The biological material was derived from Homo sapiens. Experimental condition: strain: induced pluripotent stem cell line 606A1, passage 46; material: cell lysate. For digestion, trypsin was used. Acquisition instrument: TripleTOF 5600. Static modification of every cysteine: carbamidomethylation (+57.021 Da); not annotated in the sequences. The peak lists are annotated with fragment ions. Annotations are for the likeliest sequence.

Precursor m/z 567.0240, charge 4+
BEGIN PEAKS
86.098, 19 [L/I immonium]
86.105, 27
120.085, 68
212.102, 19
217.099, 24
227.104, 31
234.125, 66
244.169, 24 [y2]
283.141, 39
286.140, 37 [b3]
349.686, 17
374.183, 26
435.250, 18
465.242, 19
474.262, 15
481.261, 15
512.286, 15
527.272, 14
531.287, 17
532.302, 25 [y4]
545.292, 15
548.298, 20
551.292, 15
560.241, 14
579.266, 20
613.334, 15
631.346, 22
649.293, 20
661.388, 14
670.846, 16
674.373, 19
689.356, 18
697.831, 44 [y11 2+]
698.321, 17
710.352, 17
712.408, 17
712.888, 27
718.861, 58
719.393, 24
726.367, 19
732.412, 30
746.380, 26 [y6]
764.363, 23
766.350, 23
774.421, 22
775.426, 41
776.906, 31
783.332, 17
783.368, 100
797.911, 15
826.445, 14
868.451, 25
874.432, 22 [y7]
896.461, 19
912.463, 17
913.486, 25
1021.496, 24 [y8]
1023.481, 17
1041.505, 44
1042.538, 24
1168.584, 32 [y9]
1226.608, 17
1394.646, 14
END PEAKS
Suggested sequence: DGLLENQTPEFFQDVCKPK
How sure: 0.90
Modified residues: only the fixed ones
Molecular formula: C100H153N25O33S
Precursor mass error: -5.0 ppm
Explained intensity: 16%
Backbone bonds with an ion: 8 of 18
From protein: Fatty acid synthase (FASN, P49327)
Location: 1977-1995
Species: Homo sapiens
Residues whose order the peaks leave open: D1-L3, L4-T8, P9-E10, D14-V15, C16-K17, P18-K19